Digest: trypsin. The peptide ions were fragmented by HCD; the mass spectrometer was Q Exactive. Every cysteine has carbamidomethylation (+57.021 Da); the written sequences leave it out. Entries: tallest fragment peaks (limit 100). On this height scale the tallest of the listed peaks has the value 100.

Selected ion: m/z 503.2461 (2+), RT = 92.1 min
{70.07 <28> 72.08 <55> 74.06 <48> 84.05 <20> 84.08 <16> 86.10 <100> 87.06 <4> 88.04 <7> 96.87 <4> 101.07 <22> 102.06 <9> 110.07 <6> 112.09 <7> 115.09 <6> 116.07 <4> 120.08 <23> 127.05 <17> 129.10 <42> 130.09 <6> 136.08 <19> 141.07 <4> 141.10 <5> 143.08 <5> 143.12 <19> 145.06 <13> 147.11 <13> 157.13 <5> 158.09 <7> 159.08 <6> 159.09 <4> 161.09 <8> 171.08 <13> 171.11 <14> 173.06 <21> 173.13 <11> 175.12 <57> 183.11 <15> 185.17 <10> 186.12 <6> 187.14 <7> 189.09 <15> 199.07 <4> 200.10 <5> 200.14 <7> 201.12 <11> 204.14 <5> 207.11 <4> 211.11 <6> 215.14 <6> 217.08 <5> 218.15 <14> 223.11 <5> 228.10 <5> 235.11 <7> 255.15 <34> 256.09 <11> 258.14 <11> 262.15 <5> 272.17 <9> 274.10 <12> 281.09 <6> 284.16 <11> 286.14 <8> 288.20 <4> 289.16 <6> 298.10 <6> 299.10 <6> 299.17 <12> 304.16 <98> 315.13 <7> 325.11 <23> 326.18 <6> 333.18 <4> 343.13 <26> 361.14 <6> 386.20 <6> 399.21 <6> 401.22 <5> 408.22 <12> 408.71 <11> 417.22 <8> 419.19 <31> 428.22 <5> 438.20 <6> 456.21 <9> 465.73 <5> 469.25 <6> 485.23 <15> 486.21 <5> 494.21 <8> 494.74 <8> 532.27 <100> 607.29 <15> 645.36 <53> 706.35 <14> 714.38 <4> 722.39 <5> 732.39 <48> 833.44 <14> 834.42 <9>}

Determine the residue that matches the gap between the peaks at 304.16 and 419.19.
The gap amounts to 115.03; the matching residue is aspartate (D) at residue mass 115.03.

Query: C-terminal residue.
The residue is arginine (R).

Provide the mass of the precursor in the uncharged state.
1004.478 Da, obtained as 2 × (m/z − 1.00728).

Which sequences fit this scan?
GDTSILDER
Est. probability: 0.99
Next best: none in contention

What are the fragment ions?
immonium L/I 86.10 | y(4) 532.27 | y(2) 304.16 | y(1) 175.12 | y(5) 645.36 | y(6) 732.39 | immonium T 74.06 | y(3) 419.19 | b(4)-H2O 343.13 | b(2) 173.06 | immonium E-H2O 84.05 | SI-H2O internal 183.11 | TS internal 189.09 | y(7) 833.44 | TS-H2O internal 171.08 | a(2) 145.06 | y(7)-H2O++ 408.22 | b(3) 274.10 | y(7)-NH3++ 408.71 | b(3)-H2O 256.09 | SI-CO internal 173.13 | SI internal 201.12 | immonium E 102.06 | b(5)-H2O 456.21 | TS-CO internal 161.09 | y(7)++ 417.22 | prec-NH3++ 494.74 | y(1)-NH3 158.09 | immonium D 88.04 | immonium R-NH3 112.09 | b(4) 361.14 | y(8)-H2O++ 465.73 | DT internal 217.08 | DT-H2O internal 199.07 | y(6)-H2O 714.38

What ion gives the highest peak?
For m/z 86.10, the assignment is immonium L/I: the immonium ion of leucine or isoleucine.

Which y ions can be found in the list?
y1, y2, y3, y4, y5, y6 and y7.

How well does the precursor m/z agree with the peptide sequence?
m/z calculated: 503.2460. Resulting error: +0.2 ppm.